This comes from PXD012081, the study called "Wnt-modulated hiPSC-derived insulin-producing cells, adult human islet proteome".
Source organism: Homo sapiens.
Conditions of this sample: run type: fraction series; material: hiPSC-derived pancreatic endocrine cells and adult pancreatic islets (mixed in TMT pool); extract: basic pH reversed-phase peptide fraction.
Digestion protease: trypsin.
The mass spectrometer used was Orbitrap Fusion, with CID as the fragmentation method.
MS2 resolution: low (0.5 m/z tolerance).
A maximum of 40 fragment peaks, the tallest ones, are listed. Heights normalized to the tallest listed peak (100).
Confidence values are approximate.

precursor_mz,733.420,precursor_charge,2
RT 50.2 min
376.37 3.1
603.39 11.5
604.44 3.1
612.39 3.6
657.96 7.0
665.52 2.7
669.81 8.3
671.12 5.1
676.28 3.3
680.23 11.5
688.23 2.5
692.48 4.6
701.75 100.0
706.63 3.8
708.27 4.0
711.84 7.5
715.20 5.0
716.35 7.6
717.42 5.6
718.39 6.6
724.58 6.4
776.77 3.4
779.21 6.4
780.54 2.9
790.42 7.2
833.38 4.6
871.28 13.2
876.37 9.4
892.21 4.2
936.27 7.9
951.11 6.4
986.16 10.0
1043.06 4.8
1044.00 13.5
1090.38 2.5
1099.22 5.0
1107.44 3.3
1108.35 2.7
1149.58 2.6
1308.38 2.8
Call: [TMT6plex]-SPM[Oxidation]DLSTIK[TMT6plex] - strong
Monoisotopic mass: 1464.8264 Da
Matched intensity: 11%
Backbone bonds with an ion: 4 of 8
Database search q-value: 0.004
Protein's organism: Homo sapiens
Identified fragments:
y1 376.37
b4 676.28
prec-H2O^2 724.58
y5 790.42
b6 876.37
b8 1090.38
y8 1149.58